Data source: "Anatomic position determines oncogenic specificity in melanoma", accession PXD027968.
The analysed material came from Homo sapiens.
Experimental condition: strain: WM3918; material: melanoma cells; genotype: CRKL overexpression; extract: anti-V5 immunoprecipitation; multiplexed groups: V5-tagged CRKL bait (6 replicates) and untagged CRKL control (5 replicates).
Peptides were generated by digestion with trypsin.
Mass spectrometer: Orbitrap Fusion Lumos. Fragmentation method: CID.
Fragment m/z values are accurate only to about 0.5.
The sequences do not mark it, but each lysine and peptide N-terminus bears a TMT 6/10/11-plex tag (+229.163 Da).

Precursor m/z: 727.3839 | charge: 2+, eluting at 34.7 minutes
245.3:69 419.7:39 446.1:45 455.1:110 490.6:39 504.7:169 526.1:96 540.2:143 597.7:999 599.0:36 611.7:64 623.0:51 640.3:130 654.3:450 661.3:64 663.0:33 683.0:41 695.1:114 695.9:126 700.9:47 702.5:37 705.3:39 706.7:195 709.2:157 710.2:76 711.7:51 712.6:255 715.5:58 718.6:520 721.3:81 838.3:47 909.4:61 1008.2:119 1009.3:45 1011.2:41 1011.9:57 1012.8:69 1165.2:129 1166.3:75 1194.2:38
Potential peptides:
#1 AGQHSQAVADLQ (0.99)
Modifications: only the fixed ones; Share of listed intensity explained: 52%; Cleavages seen: 6 of 11; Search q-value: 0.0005; Organism: Homo sapiens; Specificity: one end was not made by the enzyme
Ions assigned:
245.3 69 unknown
419.7 39 unknown
446.1 45 y_4
455.1 110 b_7²⁺
490.6 39 unknown
504.7 169 b_8²⁺
526.1 96 unknown
540.2 143 unknown
597.7 999 b_10²⁺
599.0 36 unknown
611.7 64 unknown
623.0 51 b_4
640.3 130 unknown
654.3 450 b_11²⁺
661.3 64 unknown
663.0 33 unknown
683.0 41 unknown
695.1 114 unknown
695.9 126 unknown
700.9 47 unknown
702.5 37 unknown
705.3 39 unknown
706.7 195 unknown
709.2 157 unknown
710.2 76 unknown
711.7 51 unknown
712.6 255 unknown
715.5 58 unknown
718.6 520 prec-H2O²⁺
721.3 81 unknown
838.3 47 b_6
909.4 61 b_7
1008.2 119 b_8
1009.3 45 b_8 iso1
1011.2 41 unknown
1011.9 57 unknown
1012.8 69 unknown
1165.2 129 unknown
1166.3 75 unknown
1194.2 38 unknown